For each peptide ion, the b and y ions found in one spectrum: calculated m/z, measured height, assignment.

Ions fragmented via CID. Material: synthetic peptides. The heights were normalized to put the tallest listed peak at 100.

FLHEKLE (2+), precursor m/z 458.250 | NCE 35
148.060=4 <y1>
261.160=10 <b2>
328.174=100 <y5++>
384.716=17 <y6++>
389.239=5 <y3>
398.219=10 <b3>
518.282=14 <y4>
527.261=3 <b4>
655.356=39 <b5>
768.440=7 <b6>

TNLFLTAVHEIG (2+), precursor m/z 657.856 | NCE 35
216.098=8 <b2>
329.182=15 <b3>
455.225=25 <y4>
476.250=12 <b4>
499.277=2 <b9++>
550.311=6 <y10++>
554.293=19 <y5>
563.798=58 <b10++>
589.334=17 <b5>
620.340=100 <b11++>
625.330=21 <y6>
690.382=8 <b6>
726.378=40 <y7>
761.419=8 <b7>
839.462=33 <y8>
860.488=17 <b8>
986.531=27 <y9>
997.547=8 <b9>
1099.615=12 <y10>
1126.589=37 <b10>

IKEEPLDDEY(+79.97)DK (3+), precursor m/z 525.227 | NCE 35
186.118=1 <b3++>
242.186=13 <b2>
262.140=8 <y2>
299.166=7 <b5++>
317.610=4 <y4++>
355.708=52 <b6++>
371.229=7 <b3>
375.123=35 <y5++>
413.221=57 <b7++>
432.637=100 <y6++>
470.735=30 <b8++>
489.179=18 <y7++>
500.271=42 <b4>
505.169=51 <y3>
535.256=5 <b9++>
537.705=59 <y8++>
597.324=11 <b5>
602.226=4 <y9++>
634.212=18 <y4>
656.771=5 <b10++>
666.748=18 <y10++>
710.408=35 <b6>
714.284=7 <b11++>
730.795=19 <y11++>
749.239=55 <y5>
825.435=16 <b7>
864.266=65 <y6>
940.462=3 <b8>

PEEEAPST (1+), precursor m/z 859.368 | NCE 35
304.150=4 <y3>
356.145=25 <b3>
375.187=2 <y4>
485.188=9 <b4>
504.230=1 <y5>
556.225=100 <b5>
633.273=2 <y6>
653.278=9 <b6>
740.310=29 <b7>
762.315=1 <y7>